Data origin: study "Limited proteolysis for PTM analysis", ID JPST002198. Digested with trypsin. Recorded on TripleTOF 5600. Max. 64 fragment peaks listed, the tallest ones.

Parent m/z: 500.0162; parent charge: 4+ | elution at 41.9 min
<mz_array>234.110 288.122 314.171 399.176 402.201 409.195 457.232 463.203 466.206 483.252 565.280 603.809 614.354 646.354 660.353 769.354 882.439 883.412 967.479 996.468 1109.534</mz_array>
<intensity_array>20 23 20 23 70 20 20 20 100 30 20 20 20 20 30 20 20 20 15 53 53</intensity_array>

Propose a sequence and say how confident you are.
LAEFHHFNLPLLVGM(ox)SR [99%]

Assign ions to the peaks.
466.206,y4
565.280,y5
314.171,b3
882.439,b7
996.468,b8
1109.534,b9
603.809,b10++
660.353,b11++
399.176,int. HFN

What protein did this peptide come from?
Dihydropteroate synthase (folP, P0AC13, Escherichia coli), residues 204 to 220.